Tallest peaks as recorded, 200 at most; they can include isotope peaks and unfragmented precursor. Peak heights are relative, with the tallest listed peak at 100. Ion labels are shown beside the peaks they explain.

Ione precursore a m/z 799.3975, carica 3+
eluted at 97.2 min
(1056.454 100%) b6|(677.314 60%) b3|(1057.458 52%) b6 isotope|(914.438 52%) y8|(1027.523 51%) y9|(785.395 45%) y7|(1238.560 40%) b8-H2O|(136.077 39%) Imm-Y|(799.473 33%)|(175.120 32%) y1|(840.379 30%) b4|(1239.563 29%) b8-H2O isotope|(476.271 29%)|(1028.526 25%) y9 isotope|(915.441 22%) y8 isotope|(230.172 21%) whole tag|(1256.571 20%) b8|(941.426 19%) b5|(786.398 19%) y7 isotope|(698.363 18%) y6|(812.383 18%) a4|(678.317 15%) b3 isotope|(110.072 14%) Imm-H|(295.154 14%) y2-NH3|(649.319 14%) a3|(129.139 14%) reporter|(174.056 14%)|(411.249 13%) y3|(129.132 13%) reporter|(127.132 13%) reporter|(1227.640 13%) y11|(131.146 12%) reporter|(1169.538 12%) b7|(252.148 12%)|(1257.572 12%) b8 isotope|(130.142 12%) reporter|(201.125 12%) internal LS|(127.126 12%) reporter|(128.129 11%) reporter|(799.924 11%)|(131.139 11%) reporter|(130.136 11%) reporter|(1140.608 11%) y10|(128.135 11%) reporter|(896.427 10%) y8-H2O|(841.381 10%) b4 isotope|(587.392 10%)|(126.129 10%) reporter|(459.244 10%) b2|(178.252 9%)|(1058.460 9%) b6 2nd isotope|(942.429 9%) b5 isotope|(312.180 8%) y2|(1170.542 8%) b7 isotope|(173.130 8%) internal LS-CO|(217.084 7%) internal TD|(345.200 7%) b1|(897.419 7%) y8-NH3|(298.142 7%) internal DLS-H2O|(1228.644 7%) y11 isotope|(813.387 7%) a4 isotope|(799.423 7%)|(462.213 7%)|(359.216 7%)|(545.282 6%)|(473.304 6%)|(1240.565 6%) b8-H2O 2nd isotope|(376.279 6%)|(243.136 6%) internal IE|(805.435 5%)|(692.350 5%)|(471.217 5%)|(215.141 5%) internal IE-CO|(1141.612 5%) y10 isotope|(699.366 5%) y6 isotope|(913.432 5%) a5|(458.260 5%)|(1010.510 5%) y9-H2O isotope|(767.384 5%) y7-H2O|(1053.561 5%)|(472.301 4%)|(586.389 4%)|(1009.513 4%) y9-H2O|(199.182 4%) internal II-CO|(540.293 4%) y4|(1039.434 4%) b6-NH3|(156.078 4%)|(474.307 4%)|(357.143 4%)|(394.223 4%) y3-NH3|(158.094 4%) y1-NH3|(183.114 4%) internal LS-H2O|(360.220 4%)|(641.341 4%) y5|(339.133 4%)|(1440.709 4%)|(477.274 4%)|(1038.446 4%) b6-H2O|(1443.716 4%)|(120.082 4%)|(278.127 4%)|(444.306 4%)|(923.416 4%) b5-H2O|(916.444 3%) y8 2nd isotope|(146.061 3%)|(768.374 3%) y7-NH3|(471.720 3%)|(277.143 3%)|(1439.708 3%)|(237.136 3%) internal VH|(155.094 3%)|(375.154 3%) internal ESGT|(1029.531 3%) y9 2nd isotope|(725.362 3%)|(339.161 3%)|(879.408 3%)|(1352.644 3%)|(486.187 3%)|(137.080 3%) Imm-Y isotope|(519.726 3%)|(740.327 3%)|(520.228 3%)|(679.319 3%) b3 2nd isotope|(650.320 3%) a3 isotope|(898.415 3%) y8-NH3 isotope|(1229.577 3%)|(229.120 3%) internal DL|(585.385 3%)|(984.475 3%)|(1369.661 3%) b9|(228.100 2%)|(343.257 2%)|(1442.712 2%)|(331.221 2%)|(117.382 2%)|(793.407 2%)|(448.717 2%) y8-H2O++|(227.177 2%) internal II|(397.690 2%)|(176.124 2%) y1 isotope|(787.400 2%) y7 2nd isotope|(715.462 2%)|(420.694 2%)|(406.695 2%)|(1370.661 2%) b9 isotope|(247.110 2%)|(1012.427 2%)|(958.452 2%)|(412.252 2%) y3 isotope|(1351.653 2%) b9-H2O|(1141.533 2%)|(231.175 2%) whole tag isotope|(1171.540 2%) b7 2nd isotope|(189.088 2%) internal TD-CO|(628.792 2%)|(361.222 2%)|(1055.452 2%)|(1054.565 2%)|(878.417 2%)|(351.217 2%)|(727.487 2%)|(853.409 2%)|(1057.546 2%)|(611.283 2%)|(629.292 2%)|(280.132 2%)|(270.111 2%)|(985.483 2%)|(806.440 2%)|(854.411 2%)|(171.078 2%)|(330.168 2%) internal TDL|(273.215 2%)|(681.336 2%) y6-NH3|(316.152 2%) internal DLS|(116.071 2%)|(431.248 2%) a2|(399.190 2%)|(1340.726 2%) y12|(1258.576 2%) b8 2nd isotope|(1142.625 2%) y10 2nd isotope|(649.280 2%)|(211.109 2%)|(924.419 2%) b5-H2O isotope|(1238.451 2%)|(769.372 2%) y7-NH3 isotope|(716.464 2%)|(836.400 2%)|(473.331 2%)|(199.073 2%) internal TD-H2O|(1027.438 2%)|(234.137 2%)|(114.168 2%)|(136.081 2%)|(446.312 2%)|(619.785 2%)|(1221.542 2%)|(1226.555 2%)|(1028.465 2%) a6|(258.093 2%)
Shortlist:
  [TMT6plex]-DNW[Dioxidation]YTDLSIIESGTEVHR	90%
Chemical formula: C101[13C]4H159N26[15N]O37; Cleavages seen: 17 of 17; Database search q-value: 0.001; Order not fixed by the main ion series: none

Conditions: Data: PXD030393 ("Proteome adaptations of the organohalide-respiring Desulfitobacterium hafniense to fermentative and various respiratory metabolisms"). Origin (species): Desulfitobacterium hafniense DCB-2. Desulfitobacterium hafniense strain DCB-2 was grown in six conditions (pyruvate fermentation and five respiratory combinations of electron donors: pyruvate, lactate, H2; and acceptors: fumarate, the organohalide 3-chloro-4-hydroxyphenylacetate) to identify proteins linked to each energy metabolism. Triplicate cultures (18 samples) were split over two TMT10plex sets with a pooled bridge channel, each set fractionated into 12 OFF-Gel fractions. Conditions of this sample: strain: DCB-2; material: cells; extract: OFF-Gel peptide fraction; fraction: 01. The proteins were cleaved with trypsin. The instrument in this experiment was Orbitrap Fusion Lumos; ions were fragmented by HCD.